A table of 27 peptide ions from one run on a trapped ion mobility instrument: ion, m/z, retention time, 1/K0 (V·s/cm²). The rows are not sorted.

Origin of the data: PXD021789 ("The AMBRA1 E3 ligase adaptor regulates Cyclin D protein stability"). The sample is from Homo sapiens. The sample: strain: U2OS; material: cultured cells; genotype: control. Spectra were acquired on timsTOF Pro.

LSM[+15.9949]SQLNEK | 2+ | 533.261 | 5.1 min | 0.860
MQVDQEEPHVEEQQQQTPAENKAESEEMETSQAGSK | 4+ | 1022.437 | 13.4 min | 0.995
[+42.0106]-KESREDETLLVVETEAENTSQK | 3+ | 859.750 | 24.9 min | 1.042
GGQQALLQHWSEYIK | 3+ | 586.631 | 24.1 min | 0.888
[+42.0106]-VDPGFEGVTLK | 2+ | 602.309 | 17.6 min | 0.920
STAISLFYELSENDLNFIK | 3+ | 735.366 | 38.9 min | 0.981
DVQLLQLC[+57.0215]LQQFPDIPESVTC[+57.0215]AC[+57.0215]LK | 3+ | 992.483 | 36.6 min | 1.070
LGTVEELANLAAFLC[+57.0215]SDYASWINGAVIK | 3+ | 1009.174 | 46.9 min | 1.204
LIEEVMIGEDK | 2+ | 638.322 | 18.8 min | 0.954
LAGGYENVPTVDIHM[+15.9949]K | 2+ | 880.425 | 16.6 min | 1.130
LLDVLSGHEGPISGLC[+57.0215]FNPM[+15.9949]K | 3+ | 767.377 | 27.6 min | 0.934
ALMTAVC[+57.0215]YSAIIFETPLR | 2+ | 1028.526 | 35.4 min | 1.208
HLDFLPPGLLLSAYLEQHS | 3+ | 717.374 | 38.1 min | 0.934
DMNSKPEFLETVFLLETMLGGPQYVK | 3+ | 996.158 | 45.7 min | 1.029
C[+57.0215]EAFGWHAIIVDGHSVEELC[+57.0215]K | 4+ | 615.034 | 24.1 min | 0.942
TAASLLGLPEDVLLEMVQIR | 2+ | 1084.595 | 44.6 min | 1.252
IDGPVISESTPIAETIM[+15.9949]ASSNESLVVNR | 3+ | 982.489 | 28.6 min | 1.179
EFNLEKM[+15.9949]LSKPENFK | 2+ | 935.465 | 41.0 min | 1.135
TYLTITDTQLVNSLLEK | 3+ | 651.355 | 43.4 min | 0.927
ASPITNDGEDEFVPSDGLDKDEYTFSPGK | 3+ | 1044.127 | 23.2 min | 1.092
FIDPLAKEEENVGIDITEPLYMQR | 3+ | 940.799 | 31.2 min | 1.013
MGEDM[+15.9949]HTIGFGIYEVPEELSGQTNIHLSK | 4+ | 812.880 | 28.6 min | 1.061
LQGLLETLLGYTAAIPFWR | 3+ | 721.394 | 46.9 min | 1.006
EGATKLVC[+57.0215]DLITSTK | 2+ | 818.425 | 15.4 min | 1.095
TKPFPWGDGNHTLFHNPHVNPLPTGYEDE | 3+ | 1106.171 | 23.5 min | 1.094
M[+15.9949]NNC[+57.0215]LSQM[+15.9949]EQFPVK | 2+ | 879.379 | 15.2 min | 1.096
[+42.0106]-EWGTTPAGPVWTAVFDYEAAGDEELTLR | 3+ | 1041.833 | 40.4 min | 1.093